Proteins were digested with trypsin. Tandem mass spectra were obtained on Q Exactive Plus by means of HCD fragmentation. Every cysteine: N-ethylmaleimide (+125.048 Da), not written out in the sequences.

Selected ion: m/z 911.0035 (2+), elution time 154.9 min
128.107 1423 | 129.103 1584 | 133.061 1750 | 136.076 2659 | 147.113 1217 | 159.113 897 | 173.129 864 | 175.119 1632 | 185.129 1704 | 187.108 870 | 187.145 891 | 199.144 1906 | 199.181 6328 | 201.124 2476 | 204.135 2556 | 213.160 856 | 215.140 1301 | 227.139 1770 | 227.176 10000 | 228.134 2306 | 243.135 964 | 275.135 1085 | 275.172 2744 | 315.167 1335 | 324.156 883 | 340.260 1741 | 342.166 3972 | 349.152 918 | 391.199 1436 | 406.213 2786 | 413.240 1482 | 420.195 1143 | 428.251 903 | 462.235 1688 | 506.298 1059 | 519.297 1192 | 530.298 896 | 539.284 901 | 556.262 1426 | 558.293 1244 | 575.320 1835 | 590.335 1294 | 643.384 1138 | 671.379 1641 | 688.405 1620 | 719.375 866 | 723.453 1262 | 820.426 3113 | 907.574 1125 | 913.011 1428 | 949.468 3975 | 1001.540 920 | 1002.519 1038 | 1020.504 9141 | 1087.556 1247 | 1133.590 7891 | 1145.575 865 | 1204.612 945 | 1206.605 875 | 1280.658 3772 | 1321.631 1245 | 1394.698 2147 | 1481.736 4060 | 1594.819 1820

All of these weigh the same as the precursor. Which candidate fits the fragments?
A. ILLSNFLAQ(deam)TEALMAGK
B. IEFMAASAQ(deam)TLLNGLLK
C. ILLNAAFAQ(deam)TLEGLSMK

A - ILLSNFLAQ(deam)TEALMAGK.

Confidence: 0.90
Fragment assignments: 147.113 -> y1, 204.135 -> y2, 275.172 -> y3, 406.213 -> y4, 519.297 -> y5, 590.335 -> y6, 719.375 -> y7, 820.426 -> y8, 949.468 -> y9, 1020.504 -> y10, 1133.590 -> y11, 1280.658 -> y12, 1394.698 -> y13, 1481.736 -> y14, 1594.819 -> y15, 227.176 -> b2, 340.260 -> b3, 688.405 -> b6, 129.103 -> y1-H2O, 187.108 -> y2-NH3, 558.293 -> y11-H2O^2, 671.379 -> b6-NH3, 199.181 -> a2, 173.129 -> internal-LS-CO, 185.129 -> internal-LA, 201.124 -> internal-LS, 315.167 -> internal-LSN, 349.152 -> internal-SNF, 428.251 -> internal-LLSN, 462.235 -> internal-LSNF